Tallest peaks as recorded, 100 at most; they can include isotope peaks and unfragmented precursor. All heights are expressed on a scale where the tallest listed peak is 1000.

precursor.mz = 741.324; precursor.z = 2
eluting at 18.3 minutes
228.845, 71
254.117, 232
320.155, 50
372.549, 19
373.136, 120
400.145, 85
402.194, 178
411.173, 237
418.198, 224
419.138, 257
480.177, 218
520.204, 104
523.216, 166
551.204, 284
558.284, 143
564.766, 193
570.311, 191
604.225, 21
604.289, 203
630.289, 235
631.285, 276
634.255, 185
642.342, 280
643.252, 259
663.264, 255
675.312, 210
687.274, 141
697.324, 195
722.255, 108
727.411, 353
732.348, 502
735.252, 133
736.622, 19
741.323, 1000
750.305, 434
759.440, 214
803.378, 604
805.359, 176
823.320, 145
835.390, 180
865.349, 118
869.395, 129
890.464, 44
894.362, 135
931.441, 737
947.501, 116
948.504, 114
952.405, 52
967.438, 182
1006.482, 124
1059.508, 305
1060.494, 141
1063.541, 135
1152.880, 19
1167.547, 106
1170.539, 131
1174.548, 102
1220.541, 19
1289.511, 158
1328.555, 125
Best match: YGSDGAGAAGAWNER
Assignment confidence: 99%
Mods: none | Matched intensity: 47% | Source protein: Uncharacterized protein (CHLRE_07g327850v5, A0A2K3DJM7) | Organism: Chlamydomonas reinhardtii | Precursor neutral mass: 1480.633 Da | Order taken from the database: Y1-G2, G7-A8, N13-R15
Assignments:
ion	m/z
p 2+	741.323
y9	931.441
y7	803.378
y6	732.348
b9	750.305
y11	1059.508
b6	551.204
y13 2+	631.285
y3	418.198
b5	480.177
y5	675.312
y4	604.289
y7 2+	402.194
a6	523.216
b14-H2O	1289.511
y12	1174.548

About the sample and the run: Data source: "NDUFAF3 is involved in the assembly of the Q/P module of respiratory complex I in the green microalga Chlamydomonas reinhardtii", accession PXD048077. The sample comes from Chlamydomonas reinhardtii. The sample: material: purified mitochondria; extract: immunoprecipitation eluate. The proteins were cleaved with trypsin. Acquired on Q Exactive.